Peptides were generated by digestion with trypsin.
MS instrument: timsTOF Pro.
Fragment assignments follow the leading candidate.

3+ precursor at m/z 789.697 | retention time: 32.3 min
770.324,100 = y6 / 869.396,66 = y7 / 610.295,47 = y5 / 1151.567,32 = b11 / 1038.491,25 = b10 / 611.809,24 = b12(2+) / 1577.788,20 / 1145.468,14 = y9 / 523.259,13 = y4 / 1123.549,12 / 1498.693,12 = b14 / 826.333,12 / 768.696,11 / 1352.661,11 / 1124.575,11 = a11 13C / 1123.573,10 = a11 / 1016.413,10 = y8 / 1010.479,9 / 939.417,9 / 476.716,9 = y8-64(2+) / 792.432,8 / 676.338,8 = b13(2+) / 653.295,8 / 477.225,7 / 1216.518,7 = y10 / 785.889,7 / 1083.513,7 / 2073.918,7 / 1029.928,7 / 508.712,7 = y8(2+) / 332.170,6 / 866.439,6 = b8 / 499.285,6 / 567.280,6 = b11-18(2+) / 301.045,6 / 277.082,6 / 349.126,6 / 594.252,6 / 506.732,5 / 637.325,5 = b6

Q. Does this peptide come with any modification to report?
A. Yes. Modification list: oxidation on M14 and carbamidomethylation on C16.

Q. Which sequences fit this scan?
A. VITDAHQTDGLAEM[+15.9949]VC[+57.0215]SNSFR
How sure: 99%

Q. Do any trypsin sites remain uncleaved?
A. Count: 0.

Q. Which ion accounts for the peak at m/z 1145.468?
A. The identity of the m/z 1145.468 peak is y9: the last 9 residues (EMVCSNSFR), charge 1+.

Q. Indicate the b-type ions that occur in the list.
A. b6, b8, b10, b11, b12, b13 and b14.